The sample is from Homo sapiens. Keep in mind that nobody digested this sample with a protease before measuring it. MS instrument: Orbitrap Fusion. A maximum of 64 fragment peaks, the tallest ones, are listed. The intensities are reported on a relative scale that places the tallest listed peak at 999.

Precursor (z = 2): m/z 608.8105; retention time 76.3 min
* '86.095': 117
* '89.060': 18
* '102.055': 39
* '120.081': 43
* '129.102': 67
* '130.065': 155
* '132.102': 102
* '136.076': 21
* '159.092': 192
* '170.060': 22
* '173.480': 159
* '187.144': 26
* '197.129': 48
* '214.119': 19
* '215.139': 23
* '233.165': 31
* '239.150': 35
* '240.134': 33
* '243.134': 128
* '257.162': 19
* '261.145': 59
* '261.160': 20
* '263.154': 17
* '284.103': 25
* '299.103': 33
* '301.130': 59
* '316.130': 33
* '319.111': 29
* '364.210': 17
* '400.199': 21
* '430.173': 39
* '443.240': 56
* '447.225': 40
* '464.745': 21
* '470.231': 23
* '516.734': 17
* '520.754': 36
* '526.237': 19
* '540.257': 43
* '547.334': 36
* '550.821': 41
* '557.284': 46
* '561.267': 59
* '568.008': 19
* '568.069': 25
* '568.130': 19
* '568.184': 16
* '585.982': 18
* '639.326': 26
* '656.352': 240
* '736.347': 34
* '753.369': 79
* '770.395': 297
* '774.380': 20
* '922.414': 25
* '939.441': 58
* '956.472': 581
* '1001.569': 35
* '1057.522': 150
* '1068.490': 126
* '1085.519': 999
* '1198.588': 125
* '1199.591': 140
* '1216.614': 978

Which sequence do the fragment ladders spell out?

Precursor at m/z 608.8105 and 2+, hence neutral mass 1215.606 Da.

In the y series, reading runs from the C-terminus and begins at water plus a proton (19.018):
y1 132.102: +113.084 = L/I
y2 261.145: +129.043 = E
y3 447.225: +186.080 = W
y4 561.267: +114.042 = N
y6 774.380: +213.113 = tentatively G + R, or N + V, order unknown
Last y ion to whole peptide (MH+): 442.23 = an unread stretch

b series from the N-terminal end, starting value H+ (1.007):
b2 257.162: +256.155 = tentatively K + Q, order unknown
b3 443.240: +186.078 = W
b4 557.284: +114.044 = N
b5 656.352: +99.068 = V
b6 770.395: +114.043 = N
b7 956.472: +186.077 = W
b8 1085.519: +129.047 = E
What remains between the final b ion and the whole peptide (MH+, less water)? 113.08 = L/I

So far the sequence reads [gap 256.155]WNVNWEL, with masses in place of the unread parts. I and L are not distinguished.

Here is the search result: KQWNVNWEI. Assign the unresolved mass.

256.155: KQ, 256.154 by calculation
Total: 1215.604 Da calculated, 1215.606 Da from the precursor.

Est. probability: 0.99
Annotated peaks: 1085.519 is b8 | 1216.614 is prec | 956.472 is b7 | 770.395 is b6 | 656.352 is b5 | 159.092 is imm(W) | 1057.522 is a8 | 243.134 is y2-H2O | 1068.490 is b8-NH3 | 86.095 is imm(L/I) | 132.102 is y1 | 753.369 is b6-NH3 | 261.145 is y2 | 301.130 is int(WN) | 561.267 is y4 | 939.441 is b7-NH3 | 443.240 is b3 | 557.284 is b4 | 540.257 is b4-NH3 | 447.225 is y3 | 430.173 is int(NWE) | 102.055 is imm(E) | 239.150 is b2-H2O | 240.134 is b2-NH3 | 316.130 is int(WE) | 639.326 is b5-NH3 | 470.231 is b7-NH3^2 | 400.199 is int(WNV) | 774.380 is y6 | 214.119 is int(NV) | 257.162 is b2